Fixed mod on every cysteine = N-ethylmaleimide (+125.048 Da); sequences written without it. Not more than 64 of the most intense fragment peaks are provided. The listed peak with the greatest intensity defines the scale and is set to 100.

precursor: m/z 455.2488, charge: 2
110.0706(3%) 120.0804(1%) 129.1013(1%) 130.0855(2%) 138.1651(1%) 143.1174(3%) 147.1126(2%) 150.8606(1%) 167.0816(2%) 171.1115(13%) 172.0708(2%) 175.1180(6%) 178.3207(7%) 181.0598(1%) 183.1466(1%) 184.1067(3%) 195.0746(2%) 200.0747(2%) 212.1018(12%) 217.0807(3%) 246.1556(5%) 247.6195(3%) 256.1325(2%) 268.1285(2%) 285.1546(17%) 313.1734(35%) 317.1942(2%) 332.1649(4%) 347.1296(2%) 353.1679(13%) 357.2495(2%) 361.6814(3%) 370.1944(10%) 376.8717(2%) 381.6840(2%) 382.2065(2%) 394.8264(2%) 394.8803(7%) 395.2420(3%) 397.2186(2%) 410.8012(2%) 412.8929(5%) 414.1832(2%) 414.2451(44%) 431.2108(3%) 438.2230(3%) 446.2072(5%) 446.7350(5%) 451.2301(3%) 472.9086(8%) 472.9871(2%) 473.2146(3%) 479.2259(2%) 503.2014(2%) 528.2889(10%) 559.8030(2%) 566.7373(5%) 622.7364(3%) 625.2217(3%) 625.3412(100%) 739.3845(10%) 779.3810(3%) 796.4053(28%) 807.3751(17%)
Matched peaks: 175.1180 is y1+, 246.1556 is y2+, 317.1942 is y3+, 414.2451 is y4+, 528.2889 is y5+, 625.3412 is y6+, 313.1734 is y6++, 739.3845 is y7+, 370.1944 is y7++, 796.4053 is y8+, 171.1115 is b2+, 285.1546 is b3+, 382.2065 is b4+, 397.2186 is y4-NH3+, 256.1325 is y5-NH3++, 361.6814 is y7-NH3++, 779.3810 is y8-NH3+, 268.1285 is b3-NH3+, 479.2259 is b5-NH3+, 143.1174 is a2+, 446.7350 is precursor-NH3++, 172.0708 is int GN, 184.1067 is int NP-CO, 212.1018 is int NP, 451.2301 is int PNPAA
Best hit: LGNPNPAAR [0.99]
Modified residues: none | Molecular formula: C38H64N14O12 | Calculated monoisotopic mass: 908.4828 Da | Precursor error: +0.3 ppm | Cleavages seen: 8 of 8 | Observed mass: 908.483 Da | Order not shown by the fragments: none

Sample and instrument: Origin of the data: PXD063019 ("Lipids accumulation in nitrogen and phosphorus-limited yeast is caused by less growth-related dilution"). Organisms in this study: Yarrowia lipolytica and Rhodotorula toruloides. Experimental condition: strain: IFO0880; material: cells; method: label-free data-dependent acquisition, Orbitrap Fusion Lumos. For digestion, trypsin was used. For these spectra the fragmentation method was HCD.